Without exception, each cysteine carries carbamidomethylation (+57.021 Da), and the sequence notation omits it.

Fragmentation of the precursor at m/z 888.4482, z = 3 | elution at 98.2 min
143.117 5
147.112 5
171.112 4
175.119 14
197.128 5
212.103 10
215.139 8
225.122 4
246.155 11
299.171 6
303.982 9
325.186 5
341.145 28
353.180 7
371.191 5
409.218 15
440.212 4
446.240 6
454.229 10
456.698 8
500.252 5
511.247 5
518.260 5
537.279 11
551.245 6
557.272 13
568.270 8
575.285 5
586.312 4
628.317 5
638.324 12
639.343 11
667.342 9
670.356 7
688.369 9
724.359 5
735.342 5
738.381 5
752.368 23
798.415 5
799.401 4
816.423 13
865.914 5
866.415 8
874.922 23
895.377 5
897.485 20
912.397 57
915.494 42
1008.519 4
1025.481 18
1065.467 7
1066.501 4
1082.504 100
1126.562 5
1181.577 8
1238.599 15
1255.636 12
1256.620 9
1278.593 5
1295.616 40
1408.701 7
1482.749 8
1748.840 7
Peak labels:
ion	m/z
y1	175.119
y2	246.155
y3	409.218
y4	537.279
y5	638.324
y6	752.368
y7	912.397
y7++	456.698
y8	1025.481
y9	1082.504
y10	1181.577
y11	1238.599
y12	1295.616
y13	1408.701
y16	1748.840
y16++	874.922
b4	371.191
b5	518.260
b6	575.285
b7	688.369
b8	816.423
b9	915.494
b12	1255.636
b15	1482.749
y6-NH3	735.342
y7-NH3	895.377
y9-NH3	1065.467
y12-NH3	1278.593
y16-H2O++	865.914
y16-NH3++	866.415
b2-H2O	225.122
b4-H2O	353.180
b5-H2O	500.252
b6-H2O	557.272
b7-H2O	670.356
b8-H2O	798.415
b8-NH3	799.401
b9-H2O	897.485
a2	215.139
int LG-CO	143.117
int LG	171.112
int VP	197.128
int PN	212.103
int GLQ	299.171
int QVP	325.186
int PNE	341.145
int VPNE	440.212
int FGLQ	446.240
int PNEL	454.229
int PNELG	511.247
int PNELGG	568.270
Sequence: ELGAFGLQVPNELGGVGLCNTQYAR
Confidence: confident, 99%
Formula: C116H183N33O37S; Calculated monoisotopic mass: 2662.3173 Da; Mass error: +2.0 ppm; Share of listed intensity explained: 89%; Cleavages seen: 19 of 24; Protein's organism: Bos taurus; Stretches of unproven order: E1-A4, P10-E12

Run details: The biological source of the sample is Bos taurus. Conditions of this sample: material: testes parenchyma. Protein digestion was performed with trypsin. Spectra were recorded on Q Exactive using HCD fragmentation.